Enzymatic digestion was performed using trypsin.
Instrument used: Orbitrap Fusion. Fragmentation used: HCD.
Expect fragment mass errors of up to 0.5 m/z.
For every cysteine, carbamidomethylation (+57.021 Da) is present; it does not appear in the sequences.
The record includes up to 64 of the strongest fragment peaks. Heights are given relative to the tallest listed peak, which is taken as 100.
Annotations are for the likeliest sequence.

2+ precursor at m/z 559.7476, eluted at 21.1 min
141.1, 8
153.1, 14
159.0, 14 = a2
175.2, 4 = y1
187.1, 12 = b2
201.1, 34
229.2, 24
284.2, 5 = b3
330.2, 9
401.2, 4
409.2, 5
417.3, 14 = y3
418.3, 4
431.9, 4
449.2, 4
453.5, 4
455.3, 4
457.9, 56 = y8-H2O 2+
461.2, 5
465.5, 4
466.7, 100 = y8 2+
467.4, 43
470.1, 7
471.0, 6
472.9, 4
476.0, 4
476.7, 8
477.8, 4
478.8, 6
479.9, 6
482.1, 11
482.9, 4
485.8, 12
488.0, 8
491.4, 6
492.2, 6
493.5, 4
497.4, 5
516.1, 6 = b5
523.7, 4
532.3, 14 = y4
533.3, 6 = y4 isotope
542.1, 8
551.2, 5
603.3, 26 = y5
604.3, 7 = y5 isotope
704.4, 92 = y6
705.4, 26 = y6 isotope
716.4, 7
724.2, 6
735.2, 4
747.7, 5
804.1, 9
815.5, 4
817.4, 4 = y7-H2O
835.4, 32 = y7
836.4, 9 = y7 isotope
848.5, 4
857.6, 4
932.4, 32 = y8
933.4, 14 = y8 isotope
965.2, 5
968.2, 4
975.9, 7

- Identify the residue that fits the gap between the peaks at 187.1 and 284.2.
  gap=97.1; residue=proline (P); residue mass=97.1

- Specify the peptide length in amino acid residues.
  10 residues.

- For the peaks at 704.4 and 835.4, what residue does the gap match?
  Peak-to-peak difference 131.0; matches methionine (M), residue mass 131.0.

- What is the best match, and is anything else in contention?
  1. GEPMTADNQR (prob. 99%)

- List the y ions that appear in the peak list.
  y1, y3, y4, y5, y6, y7 and y8.

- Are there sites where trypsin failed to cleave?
  None.

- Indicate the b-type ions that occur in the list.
  b2, b3 and b5.

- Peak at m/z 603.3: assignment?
  The peak at m/z 603.3 is y5: the last 5 residues (ADNQR), charge 1+.